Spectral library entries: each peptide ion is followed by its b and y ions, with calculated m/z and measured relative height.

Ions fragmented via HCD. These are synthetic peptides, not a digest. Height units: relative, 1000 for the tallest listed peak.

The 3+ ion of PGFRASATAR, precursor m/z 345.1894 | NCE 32
468.754 1000 y9 2+
175.119 370 y1
576.310 280 y6
505.273 160 y5
440.243 120 y8 2+
418.241 70 y4
347.204 60 y3
246.156 40 y2
155.081 30 b2
366.709 30 y7 2+
616.320 10 b6
687.357 10 b7

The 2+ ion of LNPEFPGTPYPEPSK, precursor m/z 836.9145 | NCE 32
1072.531 1000 y10
557.293 610 y5
331.198 490 y3
817.409 480 y7
228.134 300 b2
1219.599 210 y11
975.478 140 y9
610.303 100 y11 2+
1445.695 100 y13
601.298 90 b5
723.351 90 y13 2+
147.113 80 y1
536.769 80 y10 2+
454.230 70 b4
234.145 50 y2
409.208 50 y7 2+
720.356 50 y6
918.457 50 y8
460.240 40 y4
325.187 20 b3

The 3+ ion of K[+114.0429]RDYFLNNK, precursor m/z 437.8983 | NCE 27
488.283 1000 y4
375.199 660 y3
635.351 290 y5
261.156 200 y2
147.113 150 y1
318.179 120 y5 2+
824.405 120 b5
677.337 110 b4
244.645 100 y4 2+
535.275 60 y8 2+
412.706 50 b5 2+
937.489 50 b6
469.248 40 b6 2+
514.273 40 b3
798.414 40 y6
1051.532 40 b7
399.711 30 y6 2+
526.270 30 b7 2+

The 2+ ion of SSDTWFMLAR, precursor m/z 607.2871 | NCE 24
637.349 1000 y5
823.428 700 y6
924.476 390 y7
490.281 330 y4
391.146 300 b4
1039.503 270 y8
359.240 200 y3
246.156 160 y2
175.071 150 b2
290.098 150 b3
577.225 100 b5
175.119 80 y1
462.742 80 y7 2+
724.294 40 b6
412.218 30 y6 2+
1126.535 20 y9

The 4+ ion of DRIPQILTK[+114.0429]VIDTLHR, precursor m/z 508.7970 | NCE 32
610.331 1000 b5
598.841 620 y9 2+
723.415 590 b6
754.421 560 y6
853.489 550 y7
385.219 500 b3
641.337 420 y5
655.383 380 y10 2+
548.317 340 y8 2+
526.310 330 y4
312.178 260 y2
305.669 200 b5 2+
175.119 180 y1
425.262 170 y3
836.499 170 b7
272.135 120 b2
711.925 100 y11 2+
437.258 80 y10 3+
1196.675 80 y9
362.211 70 b6 2+
263.658 60 y4 2+
1095.627 60 y8
399.563 50 y9 3+
377.714 40 y6 2+
482.272 40 b4

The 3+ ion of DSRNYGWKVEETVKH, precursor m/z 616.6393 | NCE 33
156.077 1000 y1
879.374 230 b7
553.773 130 b9 2+
693.295 120 b6
742.373 90 y6
284.172 80 y2
841.441 70 y7
1007.469 60 b8
846.921 50 b14 2+
613.330 40 y5
618.294 40 b10 2+
485.272 30 y8 2+
636.274 30 b5
733.339 30 b12 2+
359.167 20 b3
383.240 20 y3
421.224 20 y7 2+
473.210 20 b4
484.288 20 y4
504.238 20 b8 2+
682.815 20 b11 2+
782.873 20 b13 2+
1106.538 20 b9
969.536 10 y8

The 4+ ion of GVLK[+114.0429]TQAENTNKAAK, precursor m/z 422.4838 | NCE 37
746.416 1000 y7
289.187 990 y3
147.113 960 y1
157.097 960 b2
632.373 770 y6
218.150 740 y2
946.495 640 y9
531.325 580 y5
417.282 420 y4
875.458 370 y8
473.751 260 y9 2+
373.711 190 y7 2+
270.181 140 b3
316.690 140 y6 2+
438.233 140 y8 2+

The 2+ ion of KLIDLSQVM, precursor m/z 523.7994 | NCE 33
798.472 1000 b7
150.058 850 y1
249.127 330 y2
583.381 290 b5
897.540 290 b8
470.297 200 b4
670.413 160 b6
355.270 140 b3

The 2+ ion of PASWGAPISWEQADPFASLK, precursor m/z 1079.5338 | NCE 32
662.387 1000 y6
1588.801 500 y14
256.129 310 b3
1378.664 220 y12
570.267 200 b6
169.097 170 b2
347.229 120 y3
777.414 110 y7
1105.552 110 y10
418.266 100 y4
848.451 90 y8
1291.632 90 y11
780.404 80 b8
794.904 80 y14 2+
976.510 80 y9
1716.859 80 y16
147.113 70 y1
499.230 60 b5
667.320 60 b7
1496.680 60 b14
442.208 50 b4
260.197 40 y2
1659.838 40 y15
565.334 30 y5
867.436 30 b9
1491.748 30 y13
1182.558 10 b11
1381.654 10 b13
1989.970 10 y18

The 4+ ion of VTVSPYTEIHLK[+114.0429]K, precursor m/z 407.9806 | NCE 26
491.788 1000 y7 2+
201.123 240 b2
573.319 220 y8 2+
484.277 210 b5
639.394 210 y4
502.335 190 y3
147.113 180 y1
621.846 180 y9 2+
387.224 170 b4
376.742 150 y5 2+
665.362 150 y10 2+
752.478 140 y5
389.251 130 y2
320.200 100 y4 2+
414.900 100 y9 3+
441.264 100 y6 2+
647.340 70 b6
881.520 60 y6
1127.573 50 b10
982.568 40 y7

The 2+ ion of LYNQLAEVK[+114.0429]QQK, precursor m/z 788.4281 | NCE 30
944.516 1000 y7
1057.600 490 y8
873.479 400 y6
645.368 370 y4
744.436 240 y5
277.155 230 b2
519.256 190 b4
1299.702 160 y10
391.198 130 b3
403.230 130 y3
632.340 130 b5
1185.659 110 y9
275.171 80 y2
587.317 80 b9 2+
650.354 80 y10 2+
147.113 60 y1
731.886 60 y11 2+
593.333 40 y9 2+
832.420 30 b7